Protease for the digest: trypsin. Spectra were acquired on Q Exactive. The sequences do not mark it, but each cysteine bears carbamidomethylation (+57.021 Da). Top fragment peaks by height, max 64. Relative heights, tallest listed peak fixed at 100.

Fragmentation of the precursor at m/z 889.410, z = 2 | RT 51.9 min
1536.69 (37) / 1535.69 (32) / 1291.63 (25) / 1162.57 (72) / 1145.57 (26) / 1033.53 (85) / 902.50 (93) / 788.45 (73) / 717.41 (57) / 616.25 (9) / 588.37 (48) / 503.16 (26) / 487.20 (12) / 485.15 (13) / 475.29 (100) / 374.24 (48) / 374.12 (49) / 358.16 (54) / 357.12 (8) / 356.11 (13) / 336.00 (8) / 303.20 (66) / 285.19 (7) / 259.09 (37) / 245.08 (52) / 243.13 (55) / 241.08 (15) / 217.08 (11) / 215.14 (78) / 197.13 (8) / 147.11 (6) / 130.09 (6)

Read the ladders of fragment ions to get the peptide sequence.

At charge 2+, a precursor m/z of 889.410 gives a neutral mass of 1776.805 Da.

Reading from the C-terminal end, the y series starts at water plus a proton (19.018):
y1 147.11: +128.09 = K
y(n) 303.20: +156.09 = a mass that would fit R, or G + V
y(n) 374.24: +71.04 = A
y(n) 475.29: +101.05 = T
y(n) 588.37: +113.08 = L/I
y(n) 717.41: +129.04 = E
y(n) 788.45: +71.04 = A
y(n) 902.50: +114.05 = N
y(n) 1033.53: +131.03 = M
y(n) 1162.57: +129.04 = E
y(n) 1291.63: +129.06 = E
y(n) 1535.69: +244.06 = a mass that would fit D + E
From the final y ion to the whole peptide (MH+): 242.12 = a mass that would fit E + L/I, or K + N

The b ions, taken from the N-terminus, build up from a proton (1.007):
b2 243.13: +242.12 = a mass that would fit E + L/I, or K + N
b3 358.16: +115.03 = D
b4 487.20: +129.04 = E
b5 616.25: +129.05 = E

Together the steps give {242.12}DEEEMNAELTA{156.09}K, with each open stretch written as its mass. I and L are not distinguished.

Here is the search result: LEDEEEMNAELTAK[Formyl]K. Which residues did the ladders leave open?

LE weighs 242.127, for the gap of 242.12.
K[Formyl] weighs 156.090, for the gap of 156.09.
Its calculated mass is 1776.809 Da, and the precursor gives 1776.805.

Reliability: 0.90
Fragment annotation:
475.29	y4
902.50	y8
1033.53	y9
215.14	a2
788.45	y7
1162.57	y10
303.20	y2
717.41	y6
243.13	b2
358.16	b3
245.08	internal ED
374.12	internal EDE
374.24	y3
588.37	y5
259.09	internal EE
1536.69	y13 isotope
1535.69	y13
503.16	internal EDEE
1291.63	y11
241.08	internal EE-H2O
356.11	internal EDE-H2O
487.20	b4
217.08	internal ED-CO
616.25	b5
285.19	y2-H2O
147.11	y1
130.09	y1-NH3